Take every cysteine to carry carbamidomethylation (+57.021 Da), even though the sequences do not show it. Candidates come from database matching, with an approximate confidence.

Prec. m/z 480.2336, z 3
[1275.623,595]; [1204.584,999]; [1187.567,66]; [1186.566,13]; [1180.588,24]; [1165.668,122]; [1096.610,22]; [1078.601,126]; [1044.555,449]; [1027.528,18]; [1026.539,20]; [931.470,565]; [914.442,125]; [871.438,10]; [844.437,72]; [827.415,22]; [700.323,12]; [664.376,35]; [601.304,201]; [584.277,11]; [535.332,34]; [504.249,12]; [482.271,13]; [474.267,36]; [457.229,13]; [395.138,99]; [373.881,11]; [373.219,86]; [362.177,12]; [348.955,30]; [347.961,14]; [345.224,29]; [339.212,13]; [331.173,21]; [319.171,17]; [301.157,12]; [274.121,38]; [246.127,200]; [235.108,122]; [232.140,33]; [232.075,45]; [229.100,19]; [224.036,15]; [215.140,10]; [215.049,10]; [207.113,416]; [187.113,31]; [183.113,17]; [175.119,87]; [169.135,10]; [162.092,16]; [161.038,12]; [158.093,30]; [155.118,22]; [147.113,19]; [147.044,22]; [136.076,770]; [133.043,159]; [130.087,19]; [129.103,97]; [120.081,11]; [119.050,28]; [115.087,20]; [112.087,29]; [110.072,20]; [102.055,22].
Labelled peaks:
* 175.119 = y1 +R
* 232.140 = y2 +G
* 319.171 = y3 +S
* 504.249 = y5 +GQ
* 601.304 = y6 +P
* 301.157 = y6++
* 844.437 = y8 +SR
* 931.470 = y9 +S
* 1044.555 = y10 +I
* 1204.584 = y11 +C
* 1275.623 = y12 +A
* 235.108 = b2 +YA
* 395.138 = b3 +C
* 158.093 = y1-NH3
* 584.277 = y6-NH3
* 827.415 = y8-NH3
* 914.442 = y9-NH3
* 457.229 = y9-H2O++
* 1026.539 = y10-H2O
* 1027.528 = y10-NH3
* 1186.566 = y11-H2O
* 1187.567 = y11-NH3
* 207.113 = a2
* 232.075 = AC internal
* 246.127 = CI-CO internal
* 274.121 = CI internal
* 331.173 = SSR internal
* 112.087 = Imm-R-NH3
* 133.043 = Imm-C(cam)
* 136.076 = Imm-Y
Best match: YACISSRPGQSGR (prob. 0.99)
Molecular formula: C58H95N21O20S | Calculated monoisotopic mass: 1437.6783 Da | Precursor mass error: +0.5 ppm | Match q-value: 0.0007 | From protein: Small ribosomal subunit protein eS8A (RPS8A, P0CX39) | Location: 166-178 | Species: Saccharomyces cerevisiae | Precursor neutral mass: 1437.679 Da | Peptide ends: one end was not made by the enzyme | Order taken from the database: S6-R7, G9-Q10

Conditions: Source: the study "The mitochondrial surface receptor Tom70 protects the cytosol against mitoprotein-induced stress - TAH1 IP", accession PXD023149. Organism of origin: Saccharomyces cerevisiae. Conditions of this sample: material: cell lysate; extract: GFP-Trap immunoprecipitate. Proteolysis was carried out with trypsin. Mass spectrometer: Q Exactive HF. Charge deconvolution was applied to those fragments whose charge was readable.